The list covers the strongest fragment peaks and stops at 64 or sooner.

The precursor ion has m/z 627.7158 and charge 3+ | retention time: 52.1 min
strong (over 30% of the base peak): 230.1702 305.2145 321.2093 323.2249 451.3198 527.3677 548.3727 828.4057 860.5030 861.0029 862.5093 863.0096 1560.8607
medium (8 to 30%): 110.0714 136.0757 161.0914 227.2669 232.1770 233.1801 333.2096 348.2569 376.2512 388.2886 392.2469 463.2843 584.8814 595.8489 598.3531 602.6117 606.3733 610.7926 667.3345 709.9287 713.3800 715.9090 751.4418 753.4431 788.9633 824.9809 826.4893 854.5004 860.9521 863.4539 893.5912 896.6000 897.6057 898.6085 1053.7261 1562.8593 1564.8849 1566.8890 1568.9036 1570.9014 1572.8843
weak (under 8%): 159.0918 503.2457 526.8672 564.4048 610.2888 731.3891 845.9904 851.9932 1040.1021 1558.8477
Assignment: (tmtpro)-ASYSDGK(tmtpro)LK(tmtpro) (0.95)
Monoisotopic mass: 1880.1189 Da | Error: +3.5 ppm | Bond coverage: 6 of 8 | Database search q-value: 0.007 | Species: Homo sapiens | Neutral mass: 1880.126 Da | Residues the ladder does not order: Y3-S4, G6-K7
Fragment matches: 451.32 [y1 +K(tmtpro)] | 564.40 [y2 +L] | 1053.73 [y4 +GK(tmtpro)] | 527.37 [y4++] | 584.88 [y5++ +D] | 709.93 [y7++ +YS] | 753.44 [y8++ +S] | 376.25 [b1 +(tmtpro)-A] | 463.28 [b2 +S] | 713.38 [b4 +YS] | 828.41 [b5 +D] | 715.91 [b8++ +GK(tmtpro)L] | 348.26 [a1] | 598.35 [a3] | 136.08 [immonium Y] | 305.21 [intact tag]

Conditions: Derived from Homo sapiens. Sample conditions: strain: SK-MEL-28; material: melanoma cells. Proteolysis was carried out with trypsin. Note that the data were acquired on Orbitrap Exploris 480 with HCD fragmentation.